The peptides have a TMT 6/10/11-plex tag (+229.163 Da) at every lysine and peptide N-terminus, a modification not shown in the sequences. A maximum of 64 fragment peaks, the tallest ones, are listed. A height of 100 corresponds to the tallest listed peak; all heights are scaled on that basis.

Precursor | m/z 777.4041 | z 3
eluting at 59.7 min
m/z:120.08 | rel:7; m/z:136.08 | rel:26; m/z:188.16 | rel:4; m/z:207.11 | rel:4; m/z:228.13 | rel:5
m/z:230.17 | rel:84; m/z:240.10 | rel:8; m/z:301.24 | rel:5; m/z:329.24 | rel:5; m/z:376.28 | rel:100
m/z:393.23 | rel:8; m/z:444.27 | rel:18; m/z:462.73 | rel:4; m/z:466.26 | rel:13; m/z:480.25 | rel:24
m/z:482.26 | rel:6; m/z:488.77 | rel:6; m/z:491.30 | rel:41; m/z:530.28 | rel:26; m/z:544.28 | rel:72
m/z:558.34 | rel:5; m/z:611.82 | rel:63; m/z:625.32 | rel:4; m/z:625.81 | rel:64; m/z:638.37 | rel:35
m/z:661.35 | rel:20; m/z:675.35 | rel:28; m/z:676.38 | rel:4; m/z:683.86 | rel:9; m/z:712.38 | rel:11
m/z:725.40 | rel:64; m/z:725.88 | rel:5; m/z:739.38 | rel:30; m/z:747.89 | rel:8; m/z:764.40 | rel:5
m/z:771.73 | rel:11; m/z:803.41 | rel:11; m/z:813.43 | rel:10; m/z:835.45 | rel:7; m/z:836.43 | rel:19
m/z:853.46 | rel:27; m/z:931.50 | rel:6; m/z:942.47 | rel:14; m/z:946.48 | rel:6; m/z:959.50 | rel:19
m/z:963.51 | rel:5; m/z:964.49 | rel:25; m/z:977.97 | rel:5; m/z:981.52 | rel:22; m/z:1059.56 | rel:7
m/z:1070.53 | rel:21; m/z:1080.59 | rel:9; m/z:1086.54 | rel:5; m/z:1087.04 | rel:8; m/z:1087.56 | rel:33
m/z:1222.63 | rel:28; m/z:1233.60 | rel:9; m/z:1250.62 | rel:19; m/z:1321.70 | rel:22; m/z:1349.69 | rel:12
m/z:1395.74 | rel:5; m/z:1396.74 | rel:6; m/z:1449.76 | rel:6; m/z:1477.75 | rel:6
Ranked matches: {"VDRETEQYVQQSFDK": "99%"}
PTMs: only the fixed ones | Monoisotopic mass: 2329.1956 Da | Bond coverage: 11 of 14 | Measured neutral mass: 2329.190 Da | Residues whose order the peaks leave open: R3-E6
Identified fragments:
m/z:120.08 | rel:7 | ion:imm. F; m/z:136.08 | rel:26 | ion:imm. Y; m/z:188.16 | rel:4 | ion:unknown; m/z:207.11 | rel:4 | ion:unknown; m/z:228.13 | rel:5 | ion:VQ internal
m/z:230.17 | rel:84 | ion:cleaved tag; m/z:240.10 | rel:8 | ion:unknown; m/z:301.24 | rel:5 | ion:a1; m/z:329.24 | rel:5 | ion:b1; m/z:376.28 | rel:100 | ion:y1
m/z:393.23 | rel:8 | ion:unknown; m/z:444.27 | rel:18 | ion:b2; m/z:462.73 | rel:4 | ion:unknown; m/z:466.26 | rel:13 | ion:unknown; m/z:480.25 | rel:24 | ion:b6²⁺
m/z:482.26 | rel:6 | ion:y6-H2O²⁺; m/z:488.77 | rel:6 | ion:unknown; m/z:491.30 | rel:41 | ion:y2; m/z:530.28 | rel:26 | ion:unknown; m/z:544.28 | rel:72 | ion:b7²⁺
m/z:558.34 | rel:5 | ion:unknown; m/z:611.82 | rel:63 | ion:unknown; m/z:625.32 | rel:4 | ion:unknown; m/z:625.81 | rel:64 | ion:b8²⁺; m/z:638.37 | rel:35 | ion:y3
m/z:661.35 | rel:20 | ion:unknown; m/z:675.35 | rel:28 | ion:b9²⁺; m/z:676.38 | rel:4 | ion:unknown; m/z:683.86 | rel:9 | ion:unknown; m/z:712.38 | rel:11 | ion:b4-NH3
m/z:725.40 | rel:64 | ion:y4; m/z:725.88 | rel:5 | ion:unknown; m/z:739.38 | rel:30 | ion:b10²⁺; m/z:747.89 | rel:8 | ion:unknown; m/z:764.40 | rel:5 | ion:unknown
m/z:771.73 | rel:11 | ion:parent-NH3³⁺; m/z:803.41 | rel:11 | ion:b11²⁺; m/z:813.43 | rel:10 | ion:b5-NH3; m/z:835.45 | rel:7 | ion:y5-H2O; m/z:836.43 | rel:19 | ion:y5-NH3
m/z:853.46 | rel:27 | ion:y5; m/z:931.50 | rel:6 | ion:a6; m/z:942.47 | rel:14 | ion:b6-NH3; m/z:946.48 | rel:6 | ion:unknown; m/z:959.50 | rel:19 | ion:b6
m/z:963.51 | rel:5 | ion:y6-H2O; m/z:964.49 | rel:25 | ion:y6-NH3; m/z:977.97 | rel:5 | ion:b14²⁺; m/z:981.52 | rel:22 | ion:y6; m/z:1059.56 | rel:7 | ion:a7
m/z:1070.53 | rel:21 | ion:b7-NH3; m/z:1080.59 | rel:9 | ion:y7; m/z:1086.54 | rel:5 | ion:unknown; m/z:1087.04 | rel:8 | ion:unknown; m/z:1087.56 | rel:33 | ion:b7
m/z:1222.63 | rel:28 | ion:a8; m/z:1233.60 | rel:9 | ion:b8-NH3; m/z:1250.62 | rel:19 | ion:b8; m/z:1321.70 | rel:22 | ion:a9; m/z:1349.69 | rel:12 | ion:b9
m/z:1395.74 | rel:5 | ion:unknown; m/z:1396.74 | rel:6 | ion:unknown; m/z:1449.76 | rel:6 | ion:a10; m/z:1477.75 | rel:6 | ion:b10

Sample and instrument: Sample origin: Drosophila melanogaster. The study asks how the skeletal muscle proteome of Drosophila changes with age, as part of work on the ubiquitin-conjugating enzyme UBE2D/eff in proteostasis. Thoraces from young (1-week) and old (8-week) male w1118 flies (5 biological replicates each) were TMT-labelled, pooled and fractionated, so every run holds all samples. Conditions of this sample: run type: fraction series; strain: w1118; material: thorax (skeletal muscle), male; mixed conditions: age 1 week and 8 weeks; fraction: 9. Cleaved with trypsin. The fragmentation method was HCD, and the measurements were made on Orbitrap Fusion.